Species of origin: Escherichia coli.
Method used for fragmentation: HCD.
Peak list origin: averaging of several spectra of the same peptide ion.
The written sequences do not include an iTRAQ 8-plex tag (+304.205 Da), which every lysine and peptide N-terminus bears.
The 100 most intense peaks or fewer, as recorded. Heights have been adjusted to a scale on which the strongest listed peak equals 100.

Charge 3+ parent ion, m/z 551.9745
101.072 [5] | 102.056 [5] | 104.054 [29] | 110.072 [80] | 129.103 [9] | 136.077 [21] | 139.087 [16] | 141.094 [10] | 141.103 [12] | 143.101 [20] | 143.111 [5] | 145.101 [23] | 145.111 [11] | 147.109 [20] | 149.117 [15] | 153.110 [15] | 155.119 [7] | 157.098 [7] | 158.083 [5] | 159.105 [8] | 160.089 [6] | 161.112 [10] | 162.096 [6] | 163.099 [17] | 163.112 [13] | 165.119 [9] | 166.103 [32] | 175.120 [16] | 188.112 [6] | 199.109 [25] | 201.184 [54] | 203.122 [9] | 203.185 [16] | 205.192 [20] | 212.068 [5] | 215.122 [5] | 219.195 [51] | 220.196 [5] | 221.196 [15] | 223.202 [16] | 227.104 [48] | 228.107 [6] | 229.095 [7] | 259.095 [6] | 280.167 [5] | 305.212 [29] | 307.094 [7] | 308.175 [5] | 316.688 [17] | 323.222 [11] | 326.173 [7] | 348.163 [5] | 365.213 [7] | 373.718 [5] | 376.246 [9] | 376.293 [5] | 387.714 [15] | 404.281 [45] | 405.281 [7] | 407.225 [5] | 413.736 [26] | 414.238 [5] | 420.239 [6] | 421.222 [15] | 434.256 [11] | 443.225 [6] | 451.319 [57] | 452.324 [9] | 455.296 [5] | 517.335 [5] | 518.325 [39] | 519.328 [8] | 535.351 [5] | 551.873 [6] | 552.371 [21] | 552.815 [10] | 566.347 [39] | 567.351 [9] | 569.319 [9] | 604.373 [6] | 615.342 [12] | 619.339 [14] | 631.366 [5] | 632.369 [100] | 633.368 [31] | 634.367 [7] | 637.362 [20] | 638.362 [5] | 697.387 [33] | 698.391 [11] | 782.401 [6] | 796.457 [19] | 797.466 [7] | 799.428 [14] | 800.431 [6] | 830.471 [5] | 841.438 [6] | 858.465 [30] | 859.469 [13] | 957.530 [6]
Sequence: VNNPEVMDK (high)
Chemical formula: C57[13C]14H120N18[15N]2O22S
Monoisotopic mass: 1652.9017 Da
Explained intensity: 37%
Taxon: Escherichia coli
Order taken from the database: P4-E5
Peak identities: Imm-E (102.056), Imm-M (104.054), whole tag (305.212), internal PEV (326.173), b1+ (404.281), b1+ M+1 (405.281), y1+ (451.319), y1+ M+1 (452.324), b2+ (518.325), b2+ M+1 (519.328), y2+ (566.347), y2+ M+1 (567.351), a3+ (604.373), b3-NH3+ (615.342), b3+ (632.369), b3+ M+1 (633.368), b3+ M+2 (634.367), y3+ (697.387), y3+ M+1 (698.391), y4+ (796.457), y4+ M+1 (797.466), a5+ (830.471), b5-NH3+ (841.438), b5+ (858.465), b5+ M+1 (859.469), b6+ (957.530)